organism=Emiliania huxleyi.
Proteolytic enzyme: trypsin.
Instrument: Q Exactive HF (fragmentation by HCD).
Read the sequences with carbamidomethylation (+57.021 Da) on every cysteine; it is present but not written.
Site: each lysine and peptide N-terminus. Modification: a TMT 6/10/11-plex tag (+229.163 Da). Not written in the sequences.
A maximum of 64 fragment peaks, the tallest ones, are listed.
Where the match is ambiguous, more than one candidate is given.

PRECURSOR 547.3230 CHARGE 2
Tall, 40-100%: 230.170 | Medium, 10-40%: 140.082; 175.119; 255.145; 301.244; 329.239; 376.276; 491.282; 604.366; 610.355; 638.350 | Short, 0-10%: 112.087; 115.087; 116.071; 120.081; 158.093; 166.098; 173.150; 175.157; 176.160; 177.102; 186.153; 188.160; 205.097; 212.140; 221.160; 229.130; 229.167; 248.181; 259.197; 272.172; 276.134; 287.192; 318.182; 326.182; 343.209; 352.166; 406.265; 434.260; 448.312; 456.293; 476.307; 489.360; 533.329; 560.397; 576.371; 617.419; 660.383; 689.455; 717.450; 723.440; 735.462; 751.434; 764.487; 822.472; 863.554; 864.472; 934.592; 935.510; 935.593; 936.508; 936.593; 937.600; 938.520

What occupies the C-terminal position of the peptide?
It is arginine (R).

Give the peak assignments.
175.119 (y(1)+), 272.172 (y(2)+), 343.209 (y(3)+), 456.293 (y(4)+), 660.383 (y(6)+), 287.192 (b(1)+), 434.260 (b(2)+), 491.282 (b(3)+), 638.350 (b(4)+), 751.434 (b(5)+), 822.472 (b(6)+), 158.093 (y(1)-NH3+), 255.145 (y(2)-NH3+), 326.182 (y(3)-NH3+), 259.197 (a(1)+), 406.265 (a(2)+), 610.355 (a(4)+), 723.440 (a(5)+), 318.182 (internal GFI), 352.166 (internal FGF), 112.087 (imm. R-NH3), 120.081 (imm. F), 230.170 (cleaved tag)

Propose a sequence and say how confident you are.
GFGFIAPR
Match confidence: 99%

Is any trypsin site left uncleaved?
No missed cleavages.